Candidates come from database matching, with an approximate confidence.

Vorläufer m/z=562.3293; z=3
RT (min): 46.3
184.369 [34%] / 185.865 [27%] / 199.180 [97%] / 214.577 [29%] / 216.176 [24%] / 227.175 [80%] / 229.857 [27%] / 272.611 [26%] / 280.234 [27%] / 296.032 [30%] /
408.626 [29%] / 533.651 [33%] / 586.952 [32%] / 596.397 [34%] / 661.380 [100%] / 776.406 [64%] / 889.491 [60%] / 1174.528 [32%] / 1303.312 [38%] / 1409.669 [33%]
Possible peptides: {"LLLASANLLDPNFKR": 0.90}
Modified residues: none
Bonds covered: 4 of 14
Source protein: UPF0301 protein CT0663 (CT0663, Q8KEM4)
Neutral mass: 1683.966 Da
Order not fixed by the main ion series: L3-L8, P11-R15
What each peak is:
184.369 [34%] [?] / 185.865 [27%] [?] / 199.180 [97%] [a2] / 214.577 [29%] [?] / 216.176 [24%] [?] / 227.175 [80%] [b2] / 229.857 [27%] [?] / 272.611 [26%] [?] / 280.234 [27%] [?] / 296.032 [30%] [?] /
408.626 [29%] [?] / 533.651 [33%] [?] / 586.952 [32%] [?] / 596.397 [34%] [?] / 661.380 [100%] [y5] / 776.406 [64%] [y6] / 889.491 [60%] [y7] / 1174.528 [32%] [?] / 1303.312 [38%] [?] / 1409.669 [33%] [?]

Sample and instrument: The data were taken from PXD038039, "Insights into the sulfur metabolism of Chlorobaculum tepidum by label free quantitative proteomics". Origin (species): Chlorobaculum tepidum TLS. The sample: material: extracellular sulfur globules; time: 20 hours post incubation. The digestion used trypsin. The fragmentation method was HCD.